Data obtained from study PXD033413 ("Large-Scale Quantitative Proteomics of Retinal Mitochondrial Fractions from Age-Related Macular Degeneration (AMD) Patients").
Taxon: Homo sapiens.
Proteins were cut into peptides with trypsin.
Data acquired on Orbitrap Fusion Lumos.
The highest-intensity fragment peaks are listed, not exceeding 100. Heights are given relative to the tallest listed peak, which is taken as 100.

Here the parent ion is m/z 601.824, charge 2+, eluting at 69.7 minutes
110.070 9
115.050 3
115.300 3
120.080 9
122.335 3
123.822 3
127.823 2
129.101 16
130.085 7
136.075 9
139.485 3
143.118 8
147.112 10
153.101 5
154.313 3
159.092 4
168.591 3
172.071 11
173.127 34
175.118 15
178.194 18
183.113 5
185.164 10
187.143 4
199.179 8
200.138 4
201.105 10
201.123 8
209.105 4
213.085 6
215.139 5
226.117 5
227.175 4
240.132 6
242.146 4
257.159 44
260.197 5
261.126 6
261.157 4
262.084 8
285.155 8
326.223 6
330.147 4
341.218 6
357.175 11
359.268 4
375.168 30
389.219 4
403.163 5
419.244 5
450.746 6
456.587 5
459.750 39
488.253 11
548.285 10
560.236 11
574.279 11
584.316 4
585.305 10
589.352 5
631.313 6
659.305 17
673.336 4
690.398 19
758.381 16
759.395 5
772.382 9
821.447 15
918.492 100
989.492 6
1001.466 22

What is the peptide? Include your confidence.
GGGLPMTTEVLK [99%]

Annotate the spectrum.
b2 (115.05), y1-H2O (129.10), y1-NH3 (130.09), y1 (147.11), b3 (172.07), a4 (257.16), y2 (260.20), b4 (285.16), int PMT (330.15), y3 (359.27), y8-H2O++ (450.75), y8++ (459.75), int PMTTE (560.24), y5 (589.35), int PMTTEV (659.31), y6 (690.40), y7 (821.45), y8 (918.49)

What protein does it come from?
Pleckstrin homology domain-containing family A member 2 (PLEKHA2, Q9HB19), residues 119 to 130.